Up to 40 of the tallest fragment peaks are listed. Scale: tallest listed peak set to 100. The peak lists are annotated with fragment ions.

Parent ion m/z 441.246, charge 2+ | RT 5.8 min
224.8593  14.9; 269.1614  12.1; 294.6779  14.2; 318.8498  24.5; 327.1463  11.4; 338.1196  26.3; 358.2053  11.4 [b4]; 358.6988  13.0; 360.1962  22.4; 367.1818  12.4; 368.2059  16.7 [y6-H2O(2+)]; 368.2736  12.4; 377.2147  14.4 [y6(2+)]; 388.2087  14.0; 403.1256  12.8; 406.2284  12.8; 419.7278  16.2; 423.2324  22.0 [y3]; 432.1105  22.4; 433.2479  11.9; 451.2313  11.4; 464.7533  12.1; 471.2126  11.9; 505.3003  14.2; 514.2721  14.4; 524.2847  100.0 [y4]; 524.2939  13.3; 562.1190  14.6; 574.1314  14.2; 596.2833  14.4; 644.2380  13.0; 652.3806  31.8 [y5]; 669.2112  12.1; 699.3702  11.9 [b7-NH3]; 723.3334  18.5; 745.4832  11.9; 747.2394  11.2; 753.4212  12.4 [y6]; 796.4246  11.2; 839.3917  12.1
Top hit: AGTKTTRF 98%
Calculated monoisotopic mass: 880.4767 Da
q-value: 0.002
Neutral mass: 880.477 Da
Residues whose order the peaks leave open: A1-G2, T6-F8

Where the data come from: The sample material stems from Mus musculus. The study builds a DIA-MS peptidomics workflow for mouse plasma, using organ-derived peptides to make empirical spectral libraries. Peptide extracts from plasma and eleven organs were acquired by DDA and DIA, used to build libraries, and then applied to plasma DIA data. Sample details: material: plasma; extract: endogenous peptide extract. The peptides went into the measurement without being digested by a protease. The experiment used timsTOF HT as its mass spectrometer.